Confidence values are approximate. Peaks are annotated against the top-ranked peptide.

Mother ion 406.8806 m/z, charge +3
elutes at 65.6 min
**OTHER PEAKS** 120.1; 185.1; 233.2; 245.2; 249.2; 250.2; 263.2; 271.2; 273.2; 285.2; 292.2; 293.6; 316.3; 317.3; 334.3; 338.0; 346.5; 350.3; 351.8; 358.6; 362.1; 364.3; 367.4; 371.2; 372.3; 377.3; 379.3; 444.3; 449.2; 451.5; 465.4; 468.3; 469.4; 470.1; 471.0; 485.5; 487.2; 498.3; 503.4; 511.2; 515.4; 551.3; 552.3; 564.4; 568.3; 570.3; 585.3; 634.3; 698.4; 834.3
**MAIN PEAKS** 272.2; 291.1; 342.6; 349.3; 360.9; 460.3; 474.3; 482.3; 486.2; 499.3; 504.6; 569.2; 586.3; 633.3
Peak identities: y2 272.2, b4 486.2, b5 633.3, y4 499.3, b8++ 474.3, b6++ 360.9, y5 586.3, y5++ 293.6, b7 834.3, Imm-F 120.1, b5++ 317.3, y6++ 367.4, b8-H2O++ 465.4, b5 M+1 634.3, y1 185.1, b6-H2O++ 351.8, b4 M+1 487.2
Best hit: K[+8.0142]DSFFSNISR[+10.0083]
Probability correct: 99%
Modifications: a heavy SILAC label on K1 and a heavy SILAC label on R10 | Molecular formula: C41[13C]12H81N9[15N]6O17 | Monoisotopic mass: 1217.6160 Da | Intensity explained: 39% | Cleavages seen: 6 of 9 | From protein: TBC1 domain family member 5 (TBC1D5, Q92609) | Observed mass: 1217.620 Da | Order taken from the database: K1-F4

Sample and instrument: Species of origin: Homo sapiens. Sample details: strain: RPE-1; material: cell lysate; extract: GFP nanotrap immunoprecipitation; silac channels: GFP (light), GFP-SNX3 (medium), GFP-SNX12 (heavy). Peptides were generated by digestion with trypsin. Fragmentation was carried out by CID, with LTQ Orbitrap Velos as the instrument. Low-resolution MS/MS; allow 0.5 m/z on fragment masses.